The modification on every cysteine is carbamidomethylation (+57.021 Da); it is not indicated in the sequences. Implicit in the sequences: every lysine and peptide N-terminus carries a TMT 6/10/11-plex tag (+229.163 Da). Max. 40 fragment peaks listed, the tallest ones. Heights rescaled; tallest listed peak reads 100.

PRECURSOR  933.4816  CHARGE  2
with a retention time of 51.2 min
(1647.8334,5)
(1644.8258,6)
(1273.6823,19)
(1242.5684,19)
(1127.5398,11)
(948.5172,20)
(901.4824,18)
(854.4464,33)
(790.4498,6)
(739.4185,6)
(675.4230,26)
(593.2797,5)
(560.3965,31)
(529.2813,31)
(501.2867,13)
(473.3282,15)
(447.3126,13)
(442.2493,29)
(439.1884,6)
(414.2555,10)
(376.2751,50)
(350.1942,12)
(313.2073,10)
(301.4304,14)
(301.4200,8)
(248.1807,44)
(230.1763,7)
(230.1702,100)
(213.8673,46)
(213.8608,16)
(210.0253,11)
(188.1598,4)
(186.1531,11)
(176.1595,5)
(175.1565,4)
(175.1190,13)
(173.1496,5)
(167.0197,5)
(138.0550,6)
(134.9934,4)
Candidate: M[Oxidation]ESPIDSADDLAK
Confidence in the match: 0.99
Modifications: oxidation on M1 | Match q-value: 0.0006 | Neutral mass: 1864.949 Da
Peak identities: 376.28: y1, 447.31: y2, 560.40: y3, 675.42: y4, 790.45: y5, 948.52: y7, 1273.68: y10, 593.28: b3, 442.25: b2-CH4SO, 529.28: b3-CH4SO, 739.42: b5-CH4SO, 854.45: b6-CH4SO, 1127.54: b9-CH4SO, 1242.57: b10-CH4SO, 901.48: prec-CH4SO++, 230.17: tag ion

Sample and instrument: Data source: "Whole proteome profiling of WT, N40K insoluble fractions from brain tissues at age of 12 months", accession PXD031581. Biological source: Mus musculus. Proteins were proteolysed with trypsin. Mass spectrometer Q Exactive HF, fragmentation HCD.